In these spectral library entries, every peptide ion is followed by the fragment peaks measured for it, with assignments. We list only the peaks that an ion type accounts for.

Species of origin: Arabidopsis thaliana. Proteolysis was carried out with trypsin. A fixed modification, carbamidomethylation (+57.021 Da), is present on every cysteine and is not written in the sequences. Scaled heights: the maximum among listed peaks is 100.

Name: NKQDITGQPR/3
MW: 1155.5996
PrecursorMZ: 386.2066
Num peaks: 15
84.0810 47 Imm-K-NH3
86.0970 100 Imm-L/I
88.0400 16 Imm-D
101.0710 7 Imm-Q
175.1190 21 y1
226.1180 12 b2-NH3
243.1440 12 b2
243.6180 7 b4(2+)
255.1450 25 y2-NH3
272.1710 35 y2
371.2040 9 b3
457.2520 67 y4
486.2300 55 b4
558.2980 81 y5
599.3120 13 b5
Confidence in the match: 99%

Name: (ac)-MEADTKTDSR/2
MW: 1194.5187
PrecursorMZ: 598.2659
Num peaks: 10
84.0820 57 Imm-K-NH3
102.0550 39 Imm-E
174.0590 32 b1
262.1510 100 y2
303.1000 42 b2
478.2240 28 y4
606.3180 21 y5
707.3720 19 y6
822.3900 31 y7
893.4300 24 y8
Confidence in the match: 99%